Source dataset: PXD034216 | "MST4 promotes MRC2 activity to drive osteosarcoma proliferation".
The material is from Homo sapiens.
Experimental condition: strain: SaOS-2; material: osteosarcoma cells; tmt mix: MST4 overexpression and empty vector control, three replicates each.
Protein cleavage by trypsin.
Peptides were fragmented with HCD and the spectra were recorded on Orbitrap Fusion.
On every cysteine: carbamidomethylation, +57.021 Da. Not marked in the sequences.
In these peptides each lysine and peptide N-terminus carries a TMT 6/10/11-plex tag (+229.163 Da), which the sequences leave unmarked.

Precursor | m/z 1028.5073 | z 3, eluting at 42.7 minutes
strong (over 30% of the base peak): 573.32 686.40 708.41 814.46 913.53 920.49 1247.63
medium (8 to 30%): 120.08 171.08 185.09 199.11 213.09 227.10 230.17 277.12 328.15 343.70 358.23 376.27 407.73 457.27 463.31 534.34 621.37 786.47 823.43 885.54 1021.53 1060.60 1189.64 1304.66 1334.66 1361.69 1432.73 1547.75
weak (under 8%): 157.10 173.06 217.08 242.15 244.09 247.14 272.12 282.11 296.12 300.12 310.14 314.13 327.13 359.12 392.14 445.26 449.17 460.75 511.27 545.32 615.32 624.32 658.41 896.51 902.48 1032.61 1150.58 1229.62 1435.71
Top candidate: QSQIQVFEDGADTTSPETPDSSASK, probability 99%
PTMs: only the fixed ones | Chemical formula: C124[13C]8H209N31[15N]2O51 | Calculated monoisotopic mass: 3082.4984 Da | Precursor error: +0.5 ppm | Explained intensity: 95% | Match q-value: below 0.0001 | Protein match: Dynactin subunit 1 (DCTN1, Q14203) | Measured neutral mass: 3082.500 Da | Stretches of unproven order: none
Peak annotations: 376.27: y1 +K, 463.31: y2 +S, 534.34: y3 +A, 621.37: y4 +S, 708.41: y5 +S, 823.43: y6 +D, 920.49: y7 +P, 460.75: y7 2+, 1021.53: y8 +T, 511.27: y8 2+, 1150.58: y9 +E, 1247.63: y10 +P, 624.32: y10 2+, 1334.66: y11 +S, 1435.71: y12 +T, 358.23: b1 +Q, 445.26: b2 +S, 573.32: b3 +Q, 686.40: b4 +I, 814.46: b5 +Q, 913.53: b6 +V, 1060.60: b7 +F, 1189.64: b8 +E, 1304.66: b9 +D, 1361.69: b10 +G, 1432.73: b11 +A, 1547.75: b12 +D, 902.48: y7-H2O, 1229.62: y10-H2O, 615.32: y10-H2O 2+, 896.51: b6-NH3, 545.32: a3, 658.41: a4, 786.47: a5, 885.54: a6, 1032.61: a7, 157.10: int SP-CO, 173.06: int DG, 185.09: int SP, 199.11: int TP, 213.09: int PD, 217.08: int DT, 227.10: int PE, 242.15: int QI, 244.09: int DGA, 247.14: int VF, 277.12: int FE, 282.11: int PDS-H2O, 296.12: int SPE-H2O, 300.12: int PDS, 310.14: int PET-H2O, 314.13: int SPE, 328.15: int PET, 359.12: int DGAD, 392.14: int FED, 449.17: int FEDG, 120.08: imm. F, 230.17: cleaved tag